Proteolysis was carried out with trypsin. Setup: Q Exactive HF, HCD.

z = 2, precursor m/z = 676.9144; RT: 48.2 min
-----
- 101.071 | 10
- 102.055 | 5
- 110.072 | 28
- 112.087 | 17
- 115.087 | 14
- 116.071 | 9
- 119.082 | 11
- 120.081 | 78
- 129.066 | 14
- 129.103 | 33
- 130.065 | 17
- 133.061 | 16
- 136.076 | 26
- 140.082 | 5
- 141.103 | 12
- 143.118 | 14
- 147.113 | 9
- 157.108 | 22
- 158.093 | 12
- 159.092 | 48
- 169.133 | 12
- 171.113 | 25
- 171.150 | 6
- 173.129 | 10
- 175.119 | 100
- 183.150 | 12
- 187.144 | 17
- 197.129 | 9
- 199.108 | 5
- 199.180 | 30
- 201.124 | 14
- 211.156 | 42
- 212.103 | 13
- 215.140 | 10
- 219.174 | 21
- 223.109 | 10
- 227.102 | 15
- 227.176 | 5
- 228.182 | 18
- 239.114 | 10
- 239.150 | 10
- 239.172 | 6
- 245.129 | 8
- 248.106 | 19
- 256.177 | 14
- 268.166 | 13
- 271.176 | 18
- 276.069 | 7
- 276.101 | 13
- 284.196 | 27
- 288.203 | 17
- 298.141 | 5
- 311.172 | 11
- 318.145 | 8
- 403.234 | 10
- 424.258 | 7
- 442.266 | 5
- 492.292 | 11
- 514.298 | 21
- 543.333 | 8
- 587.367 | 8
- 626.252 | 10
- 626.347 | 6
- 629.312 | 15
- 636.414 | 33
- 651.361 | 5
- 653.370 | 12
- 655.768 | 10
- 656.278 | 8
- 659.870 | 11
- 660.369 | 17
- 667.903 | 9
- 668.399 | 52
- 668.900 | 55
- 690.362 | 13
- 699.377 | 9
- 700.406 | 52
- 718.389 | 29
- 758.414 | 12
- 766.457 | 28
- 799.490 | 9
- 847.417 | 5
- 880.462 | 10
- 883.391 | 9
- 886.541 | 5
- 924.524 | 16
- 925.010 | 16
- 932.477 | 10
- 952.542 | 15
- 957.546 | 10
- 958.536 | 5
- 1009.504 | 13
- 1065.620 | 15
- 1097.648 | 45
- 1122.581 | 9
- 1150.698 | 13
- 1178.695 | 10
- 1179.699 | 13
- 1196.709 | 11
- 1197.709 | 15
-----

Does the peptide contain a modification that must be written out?
Negative.

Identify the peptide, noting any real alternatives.
1. RVPNSVLWLLR	near certain, 99%

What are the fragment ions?
112.087 -> imm R-NH3, 157.108 -> y1-H2O, 158.093 -> y1-NH3, 159.092 -> imm W, 175.119 -> y1, 228.182 -> a2, 239.150 -> b2-NH3, 256.177 -> b2, 271.176 -> y2-NH3, 288.203 -> y2, 311.172 -> VPN internal, 492.292 -> y8-NH3²⁺, 587.367 -> y4, 653.370 -> b6, 667.903 -> p-H2O²⁺, 668.399 -> p-NH3²⁺, 668.900 -> p-NH3²⁺ 13C, 766.457 -> b7, 886.541 -> y7, 952.542 -> b8, 1065.620 -> b9, 1097.648 -> y9, 1178.695 -> b10, 1179.699 -> y10-NH3, 1196.709 -> y10, 1197.709 -> y10 13C